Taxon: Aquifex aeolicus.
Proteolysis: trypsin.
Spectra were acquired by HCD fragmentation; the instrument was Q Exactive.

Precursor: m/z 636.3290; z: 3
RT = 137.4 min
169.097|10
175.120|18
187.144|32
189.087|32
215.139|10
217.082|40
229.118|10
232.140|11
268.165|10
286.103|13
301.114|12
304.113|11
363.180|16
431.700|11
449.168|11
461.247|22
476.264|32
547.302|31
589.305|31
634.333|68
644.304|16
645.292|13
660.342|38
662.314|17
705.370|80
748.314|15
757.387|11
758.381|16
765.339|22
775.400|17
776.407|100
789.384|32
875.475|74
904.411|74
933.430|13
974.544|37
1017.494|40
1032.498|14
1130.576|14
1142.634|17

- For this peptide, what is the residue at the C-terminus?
  Residue: arginine (R).

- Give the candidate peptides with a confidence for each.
  SESYLANPAVVAASAIMGR (very strong, 99%)

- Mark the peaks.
  169.097 (PA internal); 175.120 (y1); 189.087 (a2); 217.082 (b2); 232.140 (y2); 268.165 (PAV internal); 286.103 (b3-H2O); 304.113 (b3); 363.180 (y3); 449.168 (b4-H2O); 476.264 (y4); 547.302 (y5); 634.333 (y6); 705.370 (y7); 748.314 (b7-NH3); 765.339 (b7); 776.407 (y8); 875.475 (y9); 933.430 (b9); 974.544 (y10); 1032.498 (b10); 1142.634 (y12)
Probable second peptide in the scan: TLNDAFIILDEAQNATR (3+), giving 215.139 (b2); 461.247 (y4); 589.305 (y5); 660.342 (y6); 662.314 (b6); 775.400 (b7); 789.384 (y7); 904.411 (y8); 1017.494 (y9); 1130.576 (y10)